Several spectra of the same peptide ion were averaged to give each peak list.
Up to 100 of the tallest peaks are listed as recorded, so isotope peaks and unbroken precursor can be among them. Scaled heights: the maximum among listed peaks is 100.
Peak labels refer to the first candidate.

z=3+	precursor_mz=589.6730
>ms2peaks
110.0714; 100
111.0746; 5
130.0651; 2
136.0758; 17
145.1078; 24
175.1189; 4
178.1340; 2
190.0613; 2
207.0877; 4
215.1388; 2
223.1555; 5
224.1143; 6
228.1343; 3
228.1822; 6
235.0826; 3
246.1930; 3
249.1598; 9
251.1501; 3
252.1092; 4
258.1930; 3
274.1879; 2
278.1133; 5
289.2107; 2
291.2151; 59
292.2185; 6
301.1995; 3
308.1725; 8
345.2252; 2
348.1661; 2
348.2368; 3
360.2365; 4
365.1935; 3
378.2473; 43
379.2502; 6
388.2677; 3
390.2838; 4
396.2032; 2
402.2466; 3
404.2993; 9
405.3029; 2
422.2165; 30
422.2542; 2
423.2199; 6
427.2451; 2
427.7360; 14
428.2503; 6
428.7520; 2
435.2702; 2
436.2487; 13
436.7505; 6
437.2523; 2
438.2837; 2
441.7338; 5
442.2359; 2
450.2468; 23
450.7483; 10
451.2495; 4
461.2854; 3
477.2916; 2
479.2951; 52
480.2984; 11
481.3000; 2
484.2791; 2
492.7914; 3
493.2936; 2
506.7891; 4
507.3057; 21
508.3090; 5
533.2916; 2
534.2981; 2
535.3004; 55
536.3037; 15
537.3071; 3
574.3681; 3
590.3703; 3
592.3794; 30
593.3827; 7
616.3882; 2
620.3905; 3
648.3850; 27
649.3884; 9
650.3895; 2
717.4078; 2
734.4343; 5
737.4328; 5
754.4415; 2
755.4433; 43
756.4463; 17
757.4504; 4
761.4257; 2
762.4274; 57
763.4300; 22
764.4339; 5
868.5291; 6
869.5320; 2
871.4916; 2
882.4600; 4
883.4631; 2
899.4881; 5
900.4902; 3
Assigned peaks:
110.0714	H immonium
111.0746	H immonium iso1
136.0758	Y immonium
145.1078	tag ion
215.1388	int(LT)
223.1555	int(HI-CO)
224.1143	int(NH-CO)
228.1343	int(NI)
251.1501	int(HI)
252.1092	int(NH)
274.1879	y1-NH3
291.2151	y1
292.2185	y1 iso1
308.1725	b1
360.2365	y2-H2O
365.1935	int(INH)
378.2473	y2
379.2502	y2 iso1
422.2165	b2
423.2199	b2 iso1
441.7338	b6-NH3^2+
442.2359	b6-NH3^2+ iso1
450.2468	b6^2+
450.7483	b6^2+ iso1
451.2495	b6^2+ iso2
461.2854	y3-H2O
479.2951	y3
480.2984	y3 iso1
481.3000	y3 iso2
506.7891	b7^2+
507.3057	a3
508.3090	a3 iso1
535.3004	b3
536.3037	b3 iso1
537.3071	b3 iso2
574.3681	y4-H2O
592.3794	y4
593.3827	y4 iso1
620.3905	a4
648.3850	b4
649.3884	b4 iso1
650.3895	b4 iso2
734.4343	a5
737.4328	y5-H2O
755.4433	y5
756.4463	y5 iso1
757.4504	y5 iso2
762.4274	b5
763.4300	b5 iso1
764.4339	b5 iso2
868.5291	y6
869.5320	y6 iso1
871.4916	a6
882.4600	b6-NH3
883.4631	b6-NH3 iso1
899.4881	b6
900.4902	b6 iso1
Candidate: [iTRAQ4plex]-YNIINHIYLTSK[iTRAQ4plex] (near certain)
Modified residues: an iTRAQ 4-plex tag on the N-terminus and an iTRAQ 4-plex tag on K12; Cleavages seen: 11 of 11

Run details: The sample was taken from Plasmodium falciparum. These are HCD spectra.